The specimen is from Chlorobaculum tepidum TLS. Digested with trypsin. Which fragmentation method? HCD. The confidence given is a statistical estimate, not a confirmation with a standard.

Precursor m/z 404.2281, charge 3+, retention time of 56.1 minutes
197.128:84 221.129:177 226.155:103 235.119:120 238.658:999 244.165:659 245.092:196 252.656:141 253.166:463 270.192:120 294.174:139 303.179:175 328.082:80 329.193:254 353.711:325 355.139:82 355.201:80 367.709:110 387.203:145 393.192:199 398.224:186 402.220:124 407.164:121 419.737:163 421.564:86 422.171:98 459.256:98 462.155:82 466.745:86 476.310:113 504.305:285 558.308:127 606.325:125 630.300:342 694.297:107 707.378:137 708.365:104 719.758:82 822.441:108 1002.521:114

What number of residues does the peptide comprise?
10 residues.

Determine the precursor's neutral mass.
1209.662 Da = 3 × (m/z − 1.00728).

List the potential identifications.
LRPHTFSQPK - very strong

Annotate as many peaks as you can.
y2 = 244.165, y4 = 459.256, y5 = 606.325, y6 = 707.378, b2 = 270.192, b4 = 504.305, b4^2+ = 252.656, b5^2+ = 303.179, y2-H2O = 226.155, y3-NH3 = 355.201, y4-H2O^2+ = 221.129, b2-NH3 = 253.166, b5-H2O^2+ = 294.174, b6-H2O^2+ = 367.709, a4 = 476.310, precursor-H2O^3+ = 398.224, PH internal = 235.119

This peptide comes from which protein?
Glucose-1-phosphate thymidylyltransferase, putative (CT0727, Q8KEG2), residues 14 to 23.